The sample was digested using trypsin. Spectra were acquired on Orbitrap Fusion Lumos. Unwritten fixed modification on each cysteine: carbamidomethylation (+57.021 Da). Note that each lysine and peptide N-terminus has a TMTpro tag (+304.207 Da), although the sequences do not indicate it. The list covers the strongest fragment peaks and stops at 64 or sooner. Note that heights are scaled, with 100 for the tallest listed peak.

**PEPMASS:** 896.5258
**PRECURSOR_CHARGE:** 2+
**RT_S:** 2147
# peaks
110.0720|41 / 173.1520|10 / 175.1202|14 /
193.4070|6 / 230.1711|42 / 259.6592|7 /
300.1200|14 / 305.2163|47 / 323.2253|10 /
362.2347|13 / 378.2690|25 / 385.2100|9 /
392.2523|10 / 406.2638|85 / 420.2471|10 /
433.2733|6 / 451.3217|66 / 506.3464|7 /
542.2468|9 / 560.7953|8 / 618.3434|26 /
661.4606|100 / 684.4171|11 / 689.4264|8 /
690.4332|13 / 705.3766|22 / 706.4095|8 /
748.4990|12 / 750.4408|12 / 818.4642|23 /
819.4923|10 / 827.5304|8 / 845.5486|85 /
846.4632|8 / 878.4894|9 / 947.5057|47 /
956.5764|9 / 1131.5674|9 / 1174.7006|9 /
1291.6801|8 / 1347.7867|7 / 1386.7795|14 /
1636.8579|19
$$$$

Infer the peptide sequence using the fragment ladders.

The 2+ precursor ion, m/z 896.5258, has neutral mass 1791.037 Da.

Take water plus a proton (19.018) as the start and read the y series from the C-terminus:
y1 451.3217: +432.3039 = K(+304.21)
y3 661.4606: +210.1389 = a gap (could be L/I + P, in either order)
y4 748.4990: +87.0384 = S
y5 845.5486: +97.0496 = P
y 1174.7006: +329.1520 = a gap of unknown composition
y 1386.7795: +212.0789 = a gap (could be D + P, in either order)
Remainder from the last y ion to MH+: 405.26 = T with the terminal +304.21

b ladder, read from the N-terminal end, beginning with a proton (1.007):
b1 406.2638: +405.2565 = T with the terminal +304.21
b3 618.3434: +212.0796 = a gap (could be D + P, in either order)
b4 705.3766: +87.0332 = S
b5 818.4642: +113.0876 = L/I
b6 947.5057: +129.0415 = E

These singly charged ions give only part of the sequence: T{212.0796}SLEPS{210.1389}K. L = Leu or Ile.

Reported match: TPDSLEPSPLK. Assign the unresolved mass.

212.0796 = PD (calculated 212.080)
210.1389 = PL (calculated 210.137)
Total: 1791.028 Da calculated, 1791.037 Da from the precursor.

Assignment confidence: secure, 99%
Fragment ions: 300.12 (internal PDS) | 305.22 (tag ion) | 378.27 (a1) | 406.26 (b1) | 451.32 (y1) | 542.25 (internal PDSLE) | 618.34 (b3) | 661.46 (y3) | 705.38 (b4) | 748.50 (y4) | 818.46 (b5) | 827.53 (y5-H2O) | 845.55 (y5) | 947.51 (b6) | 956.58 (y6-H2O) | 1174.70 (y8) | 1386.78 (y10)